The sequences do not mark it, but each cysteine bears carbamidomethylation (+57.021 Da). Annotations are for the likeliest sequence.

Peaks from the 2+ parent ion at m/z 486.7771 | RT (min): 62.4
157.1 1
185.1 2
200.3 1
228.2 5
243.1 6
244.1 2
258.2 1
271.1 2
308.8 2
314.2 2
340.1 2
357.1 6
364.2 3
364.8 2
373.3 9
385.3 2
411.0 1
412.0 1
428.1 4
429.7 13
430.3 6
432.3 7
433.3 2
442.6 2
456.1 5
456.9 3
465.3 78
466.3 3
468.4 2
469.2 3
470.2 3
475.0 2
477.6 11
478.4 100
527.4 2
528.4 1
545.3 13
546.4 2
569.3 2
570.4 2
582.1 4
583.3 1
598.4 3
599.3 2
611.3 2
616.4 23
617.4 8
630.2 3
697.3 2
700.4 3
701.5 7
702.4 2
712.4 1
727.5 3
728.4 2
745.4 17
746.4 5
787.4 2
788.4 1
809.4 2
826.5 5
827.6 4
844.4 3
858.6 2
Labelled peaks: 432.3 is y3+; 545.3 is y4+; 616.4 is y5+; 308.8 is y5++; 745.4 is y6+; 373.3 is y6++; 858.6 is y7+; 429.7 is y7++; 228.2 is b2+; 357.1 is b3+; 697.3 is b6+; 826.5 is b7+; 598.4 is y5-H2O+; 727.5 is y6-H2O+; 809.4 is b7-NH3+; 477.6 is precursor-H2O++; 433.3 is y3+ iso1; 546.4 is y4+ iso1; 617.4 is y5+ iso1; 746.4 is y6+ iso1
Candidates, best first:
1) [Carbamyl]-ALEALREK	high
Modifications: carbamylation on the N-terminus
Chemical formula: C41H73N13O14
Mass error: -0.4 ppm
Bonds covered: 7 of 7
Source protein: Arginine--tRNA ligase (argS, P46906)
Species: Bacillus subtilis
Observed mass: 971.540 Da

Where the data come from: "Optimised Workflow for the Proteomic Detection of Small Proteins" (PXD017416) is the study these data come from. The sample was sourced from Bacillus subtilis subsp. subtilis str. 168. The sample: strain: 168 trp+; material: cells; extract: Lys-C digest; method: LTQ Orbitrap Elite, CID. Peptide fragmentation: CID. Fragment tolerance: 0.5 m/z.